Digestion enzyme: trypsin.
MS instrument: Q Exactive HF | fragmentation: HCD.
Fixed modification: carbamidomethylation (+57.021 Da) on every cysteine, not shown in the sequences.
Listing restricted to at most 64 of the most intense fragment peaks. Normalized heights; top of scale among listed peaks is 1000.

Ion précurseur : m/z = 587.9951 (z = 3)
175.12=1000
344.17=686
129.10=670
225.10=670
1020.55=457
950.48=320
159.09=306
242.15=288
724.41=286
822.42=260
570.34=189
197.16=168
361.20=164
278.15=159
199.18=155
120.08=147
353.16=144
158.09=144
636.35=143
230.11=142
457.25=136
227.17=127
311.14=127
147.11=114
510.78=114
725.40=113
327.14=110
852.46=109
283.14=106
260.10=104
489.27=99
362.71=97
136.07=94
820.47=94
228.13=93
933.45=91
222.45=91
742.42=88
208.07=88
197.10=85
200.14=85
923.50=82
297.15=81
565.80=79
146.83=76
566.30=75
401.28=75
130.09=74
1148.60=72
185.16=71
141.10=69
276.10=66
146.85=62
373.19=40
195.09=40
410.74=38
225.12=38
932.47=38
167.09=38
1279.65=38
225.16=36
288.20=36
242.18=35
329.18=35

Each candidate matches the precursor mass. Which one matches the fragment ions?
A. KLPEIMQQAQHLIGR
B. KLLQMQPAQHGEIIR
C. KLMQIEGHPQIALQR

B; KLLQMQPAQHGEIIR.

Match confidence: 99%
Peak assignments:
175.12: y1
1020.55: y9
724.41: y6
158.09: y1-NH3
510.78: y9 2+
725.40: b6-NH3
852.46: y7
362.71: y6 2+
742.42: b6
923.50: y8
297.15: internal-QPA
565.80: y10-H2O 2+
566.30: y10-NH3 2+
401.28: y3
1148.60: y10
373.19: internal-LQM
1279.65: y11
225.16: b2-NH3
288.20: y2
242.18: b2